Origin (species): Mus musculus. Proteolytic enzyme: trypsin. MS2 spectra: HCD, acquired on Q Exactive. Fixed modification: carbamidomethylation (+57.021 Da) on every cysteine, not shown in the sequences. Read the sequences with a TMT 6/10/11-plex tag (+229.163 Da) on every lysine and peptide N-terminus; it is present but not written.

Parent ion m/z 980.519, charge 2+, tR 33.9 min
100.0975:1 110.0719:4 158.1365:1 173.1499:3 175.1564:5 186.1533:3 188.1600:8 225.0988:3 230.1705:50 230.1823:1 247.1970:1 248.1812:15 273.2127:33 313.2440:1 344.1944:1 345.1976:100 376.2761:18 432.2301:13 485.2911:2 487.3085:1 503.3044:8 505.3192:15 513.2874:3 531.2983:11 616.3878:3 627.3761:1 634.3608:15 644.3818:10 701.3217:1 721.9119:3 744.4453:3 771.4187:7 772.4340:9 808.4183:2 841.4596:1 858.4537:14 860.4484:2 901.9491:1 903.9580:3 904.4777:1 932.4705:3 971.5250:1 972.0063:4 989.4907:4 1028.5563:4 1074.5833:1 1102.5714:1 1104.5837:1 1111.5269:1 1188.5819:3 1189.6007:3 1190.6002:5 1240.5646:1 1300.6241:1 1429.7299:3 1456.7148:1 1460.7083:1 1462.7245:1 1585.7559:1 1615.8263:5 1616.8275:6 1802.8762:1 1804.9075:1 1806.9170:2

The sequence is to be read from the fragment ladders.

The precursor m/z of 980.519 at charge 2+ translates to a neutral mass of 1959.023 Da.

The y-ion series, read from the C-terminus, with a start of 19.018 (water plus a proton):
y1 376.2761: +357.2583 = K(+229.16)
y2 505.3192: +129.0431 = E
y3 634.3608: +129.0416 = E
y4 771.4187: +137.0579 = H
y5 858.4537: +87.0350 = S
y6 971.5250: +113.0713 = L/I
y7 1028.5563: +57.0313 = G
y8 1188.5819: +160.0256 = C(+57.02)
y10 1429.7299: +241.1480 = maybe L/I + Q; order not shown
y(n) 1615.8263: +186.0964 = maybe W, or S + V; order not shown
Final y -> MH+: 344.20 = tentatively D, after taking off the terminal +229.16

b ladder, read from the N-terminal end, beginning with a proton (1.007):
b1 345.1976: +344.1903 = tentatively D, after taking off the terminal +229.16
b2 432.2301: +87.0325 = S
b3 531.2983: +99.0682 = V
b4 644.3818: +113.0835 = L/I
b5 772.4340: +128.0522 = Q
b6 932.4705: +160.0365 = C(+57.02)
b7 989.4907: +57.0202 = G
b8 1102.5714: +113.0807 = L/I
b9 1189.6007: +87.0293 = S

From these steps alone: [344.1903 Da]SVLQCGLSHEEK. Read L as L or I.

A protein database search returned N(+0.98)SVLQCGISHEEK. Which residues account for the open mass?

344.1903 Da is (+229.16)-N(+0.98), whose residues add up to 344.190.
The whole peptide comes to 1959.014 Da, against 1959.023 measured.

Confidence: 0.99
Interpreted peaks: y1 = 376.2761, y2 = 505.3192, y3 = 634.3608, y4 = 771.4187, y5 = 858.4537, y6 = 971.5250, y7 = 1028.5563, y8 = 1188.5819, y10 = 1429.7299, y12 = 1615.8263, y12^2 = 808.4183, b1 = 345.1976, b2 = 432.2301, b3 = 531.2983, b4 = 644.3818, b5 = 772.4340, b6 = 932.4705, b7 = 989.4907, b8 = 1102.5714, b9 = 1189.6007, y2-H2O = 487.3085, b3-H2O = 513.2874, a3 = 503.3044, a4 = 616.3878, a5 = 744.4453, a6 = 904.4777, a8 = 1074.5833, p-NH3^2 = 972.0063, int SH = 225.0988, immonium H = 110.0719, cleaved tag = 230.1705, b9 iso1 = 1190.6002, y12 iso1 = 1616.8275